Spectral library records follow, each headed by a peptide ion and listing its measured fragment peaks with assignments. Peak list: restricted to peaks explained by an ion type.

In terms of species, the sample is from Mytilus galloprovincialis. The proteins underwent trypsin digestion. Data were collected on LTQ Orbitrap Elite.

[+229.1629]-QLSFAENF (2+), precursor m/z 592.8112
102.055 [10] "immonium E" | 120.081 [70] "immonium F" | 166.087 [13] "y1" | 173.092 [9] "internal-AE-28" | 201.088 [6] "internal-AE" | 230.170 [20] "cleaved tag"
330.235 [19] "a1" | 358.229 [51] "b1" | 443.318 [9] "a2" | 471.312 [22] "b2" | 540.334 [26] "b3-18" | 558.345 [100] "b3"
677.421 [31] "a4" | 687.404 [19] "b4-18" | 705.415 [50] "b4" | 748.459 [11] "a5" | 776.449 [24] "b5" | 877.504 [8] "a6"
905.490 [7] "b6"
Confidence in the match: 0.99

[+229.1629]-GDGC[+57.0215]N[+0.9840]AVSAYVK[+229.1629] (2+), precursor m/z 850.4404
133.043 [2] "immonium C(cam)" | 136.076 [9] "immonium Y" | 230.170 [72] "cleaved tag" | 240.135 [3] "internal-AVS-18" | 258.145 [3] "internal-AVS" | 259.197 [2] "a1"
287.191 [6] "b1" | 322.140 [3] "internal-SAY" | 329.182 [2] "internal-AVSA" | 333.087 [2] "internal-DGC[+57.0215]" | 376.275 [34] "y1" | 402.218 [33] "b2"
431.245 [2] "a3" | 459.240 [9] "b3" | 475.344 [19] "y2" | 591.275 [15] "a4" | 619.270 [17] "b4" | 638.407 [14] "y3"
709.443 [11] "y4" | 716.283 [4] "b5-18" | 734.297 [100] "b5" | 777.340 [5] "a6" | 787.324 [2] "b6-18" | 796.478 [19] "y5"
805.334 [30] "b6" | 876.409 [6] "a7" | 895.546 [8] "y6" | 904.403 [13] "b7" | 963.437 [5] "a8" | 966.582 [31] "y7"
973.422 [7] "b8-18" | 991.436 [16] "b8" | 1034.471 [4] "a9" | 1044.459 [3] "b9-18" | 1062.473 [11] "b9" | 1081.611 [5] "y8"
1197.545 [5] "a10" | 1225.538 [8] "b10" | 1296.608 [2] "a11" | 1324.594 [3] "b11"
Confidence in the match: 0.99